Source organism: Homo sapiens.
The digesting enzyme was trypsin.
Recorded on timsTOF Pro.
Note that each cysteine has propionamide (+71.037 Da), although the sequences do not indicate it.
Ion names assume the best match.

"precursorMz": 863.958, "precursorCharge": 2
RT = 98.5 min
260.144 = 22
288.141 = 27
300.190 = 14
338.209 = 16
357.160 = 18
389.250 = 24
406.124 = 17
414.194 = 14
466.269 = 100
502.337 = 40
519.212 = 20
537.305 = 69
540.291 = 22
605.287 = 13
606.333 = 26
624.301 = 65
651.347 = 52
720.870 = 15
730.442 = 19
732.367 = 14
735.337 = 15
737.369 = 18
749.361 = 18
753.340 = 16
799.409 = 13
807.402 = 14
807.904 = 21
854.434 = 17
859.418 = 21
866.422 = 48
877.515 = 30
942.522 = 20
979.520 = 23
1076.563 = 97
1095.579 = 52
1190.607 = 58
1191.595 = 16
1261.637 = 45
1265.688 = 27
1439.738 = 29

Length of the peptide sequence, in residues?
Residue count: 14.

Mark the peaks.
389.250 = y3 +LTR, 502.337 = y4 +I, 730.442 = y6 +EV, 877.515 = y7 +F, 1095.579 = y9 +SM, 1265.688 = y11 +GL, 1439.738 = y12 +C, 807.402 = y13 2+ +C, 288.141 = b2 +LC, 519.212 = b4 +CG, 260.144 = a2, 406.124 = int CCG, 807.904 = y13 2+ isotope

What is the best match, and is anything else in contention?
LCCGLSMFEVILTR
Estimated confidence: strong